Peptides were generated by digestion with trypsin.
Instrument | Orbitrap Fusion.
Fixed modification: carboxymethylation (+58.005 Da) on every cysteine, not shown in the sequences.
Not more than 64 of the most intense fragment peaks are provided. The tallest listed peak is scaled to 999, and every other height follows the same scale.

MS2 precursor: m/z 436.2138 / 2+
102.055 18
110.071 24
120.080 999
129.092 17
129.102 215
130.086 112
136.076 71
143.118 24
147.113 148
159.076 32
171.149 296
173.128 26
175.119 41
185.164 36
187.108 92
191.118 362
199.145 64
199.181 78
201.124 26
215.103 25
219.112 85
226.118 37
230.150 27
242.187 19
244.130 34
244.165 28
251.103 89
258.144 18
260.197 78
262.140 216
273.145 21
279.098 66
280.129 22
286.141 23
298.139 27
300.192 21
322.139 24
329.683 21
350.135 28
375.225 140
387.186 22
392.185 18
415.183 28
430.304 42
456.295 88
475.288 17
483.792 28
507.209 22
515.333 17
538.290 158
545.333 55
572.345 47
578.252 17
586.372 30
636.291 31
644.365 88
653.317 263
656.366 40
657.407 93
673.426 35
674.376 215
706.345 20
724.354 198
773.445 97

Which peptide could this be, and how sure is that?
1) FADYIS(fo)K 0.90

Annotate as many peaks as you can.
120.080 → immonium F
129.102 → y1-H2O+
130.086 → y1-NH3+
136.076 → immonium Y
147.113 → y1+
191.118 → a2+
219.112 → b2+
244.130 → y2-H2O+
251.103 → int(DY-CO)
262.140 → y2+
279.098 → int(DY)
350.135 → int(ADY)
375.225 → y3+
392.185 → int(DYI)
507.209 → int(DYIS(fo))
538.290 → y4+
636.291 → y5-NH3+
653.317 → y5+
706.345 → y6-H2O+
724.354 → y6+